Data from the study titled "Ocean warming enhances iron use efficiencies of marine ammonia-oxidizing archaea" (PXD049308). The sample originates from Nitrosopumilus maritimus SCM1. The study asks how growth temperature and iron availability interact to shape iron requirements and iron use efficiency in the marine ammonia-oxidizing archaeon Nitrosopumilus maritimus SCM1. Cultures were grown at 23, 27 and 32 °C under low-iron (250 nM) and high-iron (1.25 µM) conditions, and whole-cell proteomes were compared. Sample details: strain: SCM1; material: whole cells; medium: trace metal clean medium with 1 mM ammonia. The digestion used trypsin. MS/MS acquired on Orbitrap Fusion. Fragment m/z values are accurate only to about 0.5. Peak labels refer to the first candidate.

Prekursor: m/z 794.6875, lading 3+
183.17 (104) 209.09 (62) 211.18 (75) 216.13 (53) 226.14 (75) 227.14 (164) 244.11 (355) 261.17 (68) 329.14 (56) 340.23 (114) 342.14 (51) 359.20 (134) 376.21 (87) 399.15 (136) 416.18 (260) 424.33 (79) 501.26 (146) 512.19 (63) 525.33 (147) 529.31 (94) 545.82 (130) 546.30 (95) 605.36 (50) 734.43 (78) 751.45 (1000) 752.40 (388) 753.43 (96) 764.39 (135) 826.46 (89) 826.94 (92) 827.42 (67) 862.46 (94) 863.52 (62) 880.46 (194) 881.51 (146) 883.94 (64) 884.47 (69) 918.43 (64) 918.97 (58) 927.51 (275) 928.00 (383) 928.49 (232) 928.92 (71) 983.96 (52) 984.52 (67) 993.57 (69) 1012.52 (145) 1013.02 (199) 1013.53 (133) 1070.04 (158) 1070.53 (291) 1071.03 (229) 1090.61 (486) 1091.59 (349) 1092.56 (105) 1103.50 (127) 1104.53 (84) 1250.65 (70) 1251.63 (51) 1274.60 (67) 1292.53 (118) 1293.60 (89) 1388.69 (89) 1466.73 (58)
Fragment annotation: 216.13 [a2]; 226.14 [b2-H2O]; 227.14 [b2-NH3]; 244.11 [b2]; 261.17 [y2]; 342.14 [b3-NH3]; 359.20 [b3]; 376.21 [y6²⁺]; 399.15 [b4-NH3]; 416.18 [b4]; 424.33 [y3]; 501.26 [a5]; 512.19 [b5-NH3]; 525.33 [y4]; 529.31 [b5]; 545.82 [y9²⁺]; 751.45 [y6]; 752.40 [y6 iso1]; 826.46 [y14²⁺]; 862.46 [y7-H2O]; 880.46 [y7]; 883.94 [y15²⁺]; 918.43 [y16-H2O²⁺]; 927.51 [y16²⁺]; 983.96 [y17²⁺]; 993.57 [y8]; 1012.52 [y18²⁺]; 1070.04 [y19²⁺]; 1090.61 [y9]; 1091.59 [y9 iso1]; 1250.65 [y10]; 1251.63 [y10 iso1]; 1274.60 [b12-H2O]; 1292.53 [b12]; 1293.60 [b12 iso1]; 1466.73 [y12]
Interpretation: DQDGISDGKDTC(cam)PLEPETYNK
ID confidence: almost certain
Mods: carbamidomethylation on C12
Elemental formula: C98H152N26O41S
Calculated mass: 2381.0329 Da
Mass error: +3.3 ppm
Share of listed intensity explained: 64%
Bonds covered: 15 of 20
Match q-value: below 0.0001
Protein: Thrombospondin type 3 repeat (Nmar_1527, A9A4W9)
Order not fixed by the main ion series: D1-Q2, G8-K9, D10-T11, P16-E17, N20-K21